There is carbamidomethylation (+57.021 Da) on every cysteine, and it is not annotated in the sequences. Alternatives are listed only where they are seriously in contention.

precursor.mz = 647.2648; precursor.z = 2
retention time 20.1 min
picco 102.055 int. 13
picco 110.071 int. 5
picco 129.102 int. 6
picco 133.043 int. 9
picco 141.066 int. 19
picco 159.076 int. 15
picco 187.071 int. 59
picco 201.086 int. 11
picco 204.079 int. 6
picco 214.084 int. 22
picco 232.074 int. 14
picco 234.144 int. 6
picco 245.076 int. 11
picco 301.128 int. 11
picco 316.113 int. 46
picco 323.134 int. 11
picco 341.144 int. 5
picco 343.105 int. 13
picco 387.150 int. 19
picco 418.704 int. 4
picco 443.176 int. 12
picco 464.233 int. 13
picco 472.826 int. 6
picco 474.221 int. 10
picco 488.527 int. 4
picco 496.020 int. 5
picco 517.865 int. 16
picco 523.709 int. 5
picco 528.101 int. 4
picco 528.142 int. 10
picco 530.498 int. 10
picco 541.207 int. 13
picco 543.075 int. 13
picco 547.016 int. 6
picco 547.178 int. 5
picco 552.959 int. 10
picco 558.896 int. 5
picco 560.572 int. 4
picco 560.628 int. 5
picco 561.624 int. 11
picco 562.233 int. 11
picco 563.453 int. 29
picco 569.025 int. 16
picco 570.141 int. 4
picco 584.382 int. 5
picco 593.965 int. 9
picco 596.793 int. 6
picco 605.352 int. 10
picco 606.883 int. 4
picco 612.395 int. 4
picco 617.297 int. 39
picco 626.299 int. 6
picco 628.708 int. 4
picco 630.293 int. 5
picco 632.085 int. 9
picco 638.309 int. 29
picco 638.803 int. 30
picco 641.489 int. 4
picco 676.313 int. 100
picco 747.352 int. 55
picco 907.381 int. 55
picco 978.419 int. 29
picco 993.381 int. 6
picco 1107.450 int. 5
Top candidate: ADEACAPDTESK
Probability correct: 99%
Also possible: -
Mods: only the fixed ones
Chemical formula: C50H80N14O24S
Calculated mass: 1292.5191 Da
Mass error: -3.1 ppm
Backbone bonds with an ion: 7 of 11
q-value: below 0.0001
Protein match: Diacylglycerol kinase gamma (Dgkg, Q91WG7)
Location: 113-124
Species: Mus musculus
Order not fixed by the main ion series: A1-D2, P7-D8, T9-E10, S11-K12
Peak assignments: Imm-E 102.055; y1-18 129.102; Imm-C(cam) 133.043; a2 159.076; b2 187.071; internal EA 201.086; internal AC-28 204.079; internal AC 232.074; y2 234.144; internal DE 245.076; b3 316.113; b4 387.150; internal PDTE 443.176; y4 464.233; b5 547.178; y5-17 562.233; y6 676.313; y7 747.352; y8 907.381; y9 978.419; y10 1107.450

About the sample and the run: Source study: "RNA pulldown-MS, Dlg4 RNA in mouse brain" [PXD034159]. The sample originates from Mus musculus. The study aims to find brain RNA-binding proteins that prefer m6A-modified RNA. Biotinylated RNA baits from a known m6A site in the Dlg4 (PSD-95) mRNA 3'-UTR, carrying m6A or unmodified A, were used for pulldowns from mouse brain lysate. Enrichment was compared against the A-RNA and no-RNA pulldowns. Sample details: material: brain lysate; extract: RNA pulldown eluate (biotin elution). Digested with trypsin. Instrument used: Q Exactive HF.